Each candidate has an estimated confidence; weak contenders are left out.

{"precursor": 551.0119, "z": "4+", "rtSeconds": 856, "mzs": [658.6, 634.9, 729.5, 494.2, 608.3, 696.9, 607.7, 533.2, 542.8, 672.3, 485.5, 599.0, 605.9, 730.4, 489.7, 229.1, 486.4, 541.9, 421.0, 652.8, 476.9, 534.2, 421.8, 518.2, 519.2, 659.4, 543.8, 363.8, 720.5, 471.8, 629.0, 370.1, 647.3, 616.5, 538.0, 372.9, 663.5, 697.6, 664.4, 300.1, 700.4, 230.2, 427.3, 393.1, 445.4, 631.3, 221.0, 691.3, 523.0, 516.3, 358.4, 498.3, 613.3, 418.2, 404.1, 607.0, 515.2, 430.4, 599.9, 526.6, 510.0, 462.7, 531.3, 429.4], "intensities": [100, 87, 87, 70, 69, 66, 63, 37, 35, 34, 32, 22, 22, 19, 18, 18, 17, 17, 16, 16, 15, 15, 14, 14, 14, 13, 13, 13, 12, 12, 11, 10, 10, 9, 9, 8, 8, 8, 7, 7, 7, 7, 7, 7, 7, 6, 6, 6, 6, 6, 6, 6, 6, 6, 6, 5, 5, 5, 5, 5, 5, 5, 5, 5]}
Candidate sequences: {"IDASK(tmt)NEEDEGHSNSSPR": "almost certain, 99%"}
Formula: C85[13C]4H142N27[15N]O37 | Monoisotopic mass: 2200.0195 Da | Error: -0.5 ppm | Share of listed intensity explained: 51% | Protein: Heterogeneous nuclear ribonucleoprotein D0 (HNRNPD, Q14103) | Location: 68-85 | Protein's organism: Homo sapiens | Measured neutral mass: 2200.018 Da | Residues whose order the peaks leave open: E8-D9, E10-H12, S13-R18
Marked peaks: 647.3: y6 | 485.5: y9 2+ | 607.7: y11 2+ | 672.3: y12 2+ | 729.5: y13 2+ | 605.9: y14 3+ | 634.9: y15 3+ | 658.6: y16 3+ | 696.9: y17 3+ | 229.1: b2 | 300.1: b3 | 372.9: b5 2+ | 494.2: b7 2+ | 616.5: b9 2+

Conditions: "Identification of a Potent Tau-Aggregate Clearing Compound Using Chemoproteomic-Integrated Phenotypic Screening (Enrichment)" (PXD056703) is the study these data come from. Taxon: Homo sapiens. Chemoproteomic target identification for a tau-aggregate clearing compound: SH-SY5Y cells were treated with photoaffinity/alkyne probe compounds with or without excess competitor compound, and probe-labelled proteins were enriched and quantified by TMT multiplexing. The study aims to find the protein targets (e.g. ER thioredoxin-domain proteins) that mediate tau aggregate clearance. Live SH-SY5Y cells treated with probe (5 µM) ± competitor (25 µM) 30 min; lysis, CuAAC click to biotin-azide, MeOH/CHCl3 precipitation, reduction/alkylation, streptavidin enrichment, on-bead trypsin digestion, TMT labelling, fractionation; Orbitrap Fusion Lumos. Sample conditions: strain: SH-SY5Y; material: cell lysate; extract: streptavidin enrichment of probe-labelled proteins. Proteins were subjected to digestion with trypsin. Tandem mass spectra were obtained on Orbitrap Fusion Lumos by means of CID fragmentation. The fragment scans are low resolution (about ±0.5 m/z).